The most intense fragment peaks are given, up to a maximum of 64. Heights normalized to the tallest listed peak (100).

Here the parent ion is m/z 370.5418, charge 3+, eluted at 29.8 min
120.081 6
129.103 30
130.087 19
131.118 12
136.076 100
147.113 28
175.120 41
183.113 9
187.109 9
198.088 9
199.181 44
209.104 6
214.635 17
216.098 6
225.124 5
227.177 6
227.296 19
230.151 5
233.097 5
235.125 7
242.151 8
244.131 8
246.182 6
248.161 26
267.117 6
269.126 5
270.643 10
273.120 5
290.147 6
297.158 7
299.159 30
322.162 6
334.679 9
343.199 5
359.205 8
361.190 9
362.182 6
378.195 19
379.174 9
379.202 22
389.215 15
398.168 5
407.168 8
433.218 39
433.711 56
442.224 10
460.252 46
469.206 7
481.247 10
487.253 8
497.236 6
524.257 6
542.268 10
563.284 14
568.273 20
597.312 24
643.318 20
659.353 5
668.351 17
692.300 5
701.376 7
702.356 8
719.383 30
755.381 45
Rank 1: LLQSAHAVDR
Match confidence: confident
Next best: none
Modified residues: none
Molecular formula: C47H80N16O15
Calculated mass: 1108.5989 Da
Backbone bonds with an ion: 8 of 9
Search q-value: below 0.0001
Measured neutral mass: 1108.604 Da
Residues the ladder does not order: none
Fragment ions:
y1	175.120
y2	290.147
y3	389.215
y4	460.252
y5	597.312
y5²⁺	299.159
y6	668.351
y6²⁺	334.679
y7	755.381
y7²⁺	378.195
y8²⁺	442.224
b2	227.177
y2-NH3	273.120
y8-H2O²⁺	433.218
y8-NH3²⁺	433.711
a2	199.181
int QS-H2O	198.088
int AH	209.104
int QS	216.098
int LQ	242.151

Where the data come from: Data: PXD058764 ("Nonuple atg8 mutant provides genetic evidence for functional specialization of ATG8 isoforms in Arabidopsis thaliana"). Species: Arabidopsis thaliana. Conditions of this sample: strain: Col-0; material: seedlings, 7-day-old; extract: streptavidin pull-down of biotinylated proteins, on-bead trypsin digest. Digestion protease: trypsin. Note that the data were acquired on Orbitrap Exploris 480 with HCD fragmentation.